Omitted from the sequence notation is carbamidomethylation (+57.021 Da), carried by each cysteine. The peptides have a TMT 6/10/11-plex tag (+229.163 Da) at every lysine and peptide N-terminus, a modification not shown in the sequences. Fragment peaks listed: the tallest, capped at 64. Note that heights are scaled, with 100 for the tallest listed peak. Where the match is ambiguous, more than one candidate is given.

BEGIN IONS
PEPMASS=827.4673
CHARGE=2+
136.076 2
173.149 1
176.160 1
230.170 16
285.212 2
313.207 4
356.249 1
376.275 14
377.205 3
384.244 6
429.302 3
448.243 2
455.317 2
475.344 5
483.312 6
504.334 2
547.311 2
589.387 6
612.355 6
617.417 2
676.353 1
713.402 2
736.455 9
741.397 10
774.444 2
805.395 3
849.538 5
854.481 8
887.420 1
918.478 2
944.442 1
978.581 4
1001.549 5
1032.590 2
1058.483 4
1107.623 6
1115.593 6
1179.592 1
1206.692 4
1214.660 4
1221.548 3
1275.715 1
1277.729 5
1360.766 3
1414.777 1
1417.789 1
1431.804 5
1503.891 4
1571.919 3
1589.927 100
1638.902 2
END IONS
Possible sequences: {"M(ox)AVEEIFNVK": "99%"}
Molecular formula: C69[13C]8H126N14[15N]2O21S
Precursor mass error: -0.8 ppm
Intensity explained: 47%
Cleavages seen: 9 of 9
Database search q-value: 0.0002
Protein match: Large ribosomal subunit protein uL23 (rplW, Q99S23)
Organism: Staphylococcus aureus
Neutral mass: 1652.920 Da
Order taken from the database: none
Assignments:
230.170 → whole tag
376.275 → y1
741.397 → b5-CH4SO
736.455 → y4
854.481 → b6-CH4SO
589.387 → y3
1115.593 → b8-CH4SO
483.312 → b3-CH4SO
384.244 → b2-CH4SO
612.355 → b4-CH4SO
1107.623 → y7
475.344 → y2
849.538 → y5
1277.729 → y9
1001.549 → b7-CH4SO
1214.660 → b9-CH4SO
978.581 → y6
1206.692 → y8
377.205 → b1
805.395 → b5
448.243 → b2
547.311 → b3
918.478 → b6
1179.592 → b8
676.353 → b4

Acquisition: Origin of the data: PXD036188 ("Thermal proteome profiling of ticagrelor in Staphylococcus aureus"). The specimen is from Staphylococcus aureus. Sample details: tmt mix: ticagrelor doses and temperatures (2D thermal proteome profiling). The digestion used trypsin. Data were collected on Q Exactive.